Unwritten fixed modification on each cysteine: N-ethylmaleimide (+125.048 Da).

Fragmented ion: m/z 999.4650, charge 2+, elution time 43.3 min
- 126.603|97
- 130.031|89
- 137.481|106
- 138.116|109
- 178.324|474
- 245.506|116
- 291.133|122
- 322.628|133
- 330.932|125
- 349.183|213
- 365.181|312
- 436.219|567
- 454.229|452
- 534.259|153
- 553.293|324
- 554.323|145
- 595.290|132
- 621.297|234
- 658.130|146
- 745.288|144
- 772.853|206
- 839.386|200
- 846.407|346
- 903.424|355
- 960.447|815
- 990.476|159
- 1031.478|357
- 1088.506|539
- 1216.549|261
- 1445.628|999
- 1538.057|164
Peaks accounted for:
y3: 349.18
y6: 534.26
y7: 621.30
y9: 846.41
y10: 903.42
y11: 960.45
y12: 1031.48
y13: 1088.51
y15: 1216.55
y18: 1445.63
y19^2: 772.85
b5: 454.23
b6: 553.29
b10: 839.39
b4-H2O: 365.18
b5-H2O: 436.22
Proposed sequence: (-17.03)-QIASAVGGDGAGAGGPQSGGASSR
Match probability: 0.99
Formula: C79H128N28O33
Theoretical neutral mass: 1996.9199 Da
Error: -2.2 ppm
Share of listed intensity explained: 74%
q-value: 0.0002
Protein's organism: Rhodotorula toruloides
Observed mass: 1996.915 Da
Order not fixed by the main ion series: Q1-A5, G7-D9, P16-Q17, G19-A21, S22-R24

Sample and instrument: The study's record names Yarrowia lipolytica and Rhodotorula toruloides. Sample details: strain: IFO0880; material: cells; method: label-free data-dependent acquisition, Orbitrap Fusion Lumos. The digestion used trypsin. Fragmentation type: HCD.